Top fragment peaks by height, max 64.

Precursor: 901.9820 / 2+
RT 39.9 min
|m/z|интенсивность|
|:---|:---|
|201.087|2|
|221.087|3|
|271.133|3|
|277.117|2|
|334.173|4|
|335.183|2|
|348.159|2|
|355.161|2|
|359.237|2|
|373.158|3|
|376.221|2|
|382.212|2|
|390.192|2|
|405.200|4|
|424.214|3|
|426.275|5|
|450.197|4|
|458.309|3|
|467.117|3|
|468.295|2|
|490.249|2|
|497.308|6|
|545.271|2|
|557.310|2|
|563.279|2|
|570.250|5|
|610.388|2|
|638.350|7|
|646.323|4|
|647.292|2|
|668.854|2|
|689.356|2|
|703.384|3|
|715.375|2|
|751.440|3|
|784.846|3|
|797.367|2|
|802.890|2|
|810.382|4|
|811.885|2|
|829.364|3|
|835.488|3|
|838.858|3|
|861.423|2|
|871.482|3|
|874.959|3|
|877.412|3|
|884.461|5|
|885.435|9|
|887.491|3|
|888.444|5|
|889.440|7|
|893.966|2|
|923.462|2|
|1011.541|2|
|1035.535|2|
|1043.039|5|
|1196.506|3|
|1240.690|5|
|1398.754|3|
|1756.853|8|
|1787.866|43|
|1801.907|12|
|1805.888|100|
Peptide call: GYLAGTTSTSILTLYNK
Chance of being right: 90%
Other possibilities: n/a
Mods: none; Chemical formula: C81H131N19O27; Share of listed intensity explained: 9%; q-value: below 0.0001; Protein: Putative phosphoribosylaminoimidazole-succinocarboxamide synthase 2 (purC2, Q9A3G2); Protein positions: 105-121; Species: Caulobacter vibrioides; Residues the ladder does not order: G1-L3, G5-T6, T7-I11, T13-L14, Y15-K17
Peaks accounted for:
b3	334.173
y3	424.214
b6-H2O	545.271
b6	563.279
y5	638.350
b7-H2O	646.323
y6	751.440
y11	1240.690
y13	1398.754

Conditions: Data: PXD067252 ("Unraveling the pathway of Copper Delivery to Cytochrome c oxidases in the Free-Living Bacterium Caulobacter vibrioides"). The material is from Caulobacter vibrioides NA1000. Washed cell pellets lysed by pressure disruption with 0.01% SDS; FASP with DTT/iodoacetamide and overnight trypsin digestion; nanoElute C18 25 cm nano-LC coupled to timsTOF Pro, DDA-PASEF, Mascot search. Sample conditions: strain: NA1000; material: whole cells. Digestion: trypsin. Instrument used: timsTOF Pro.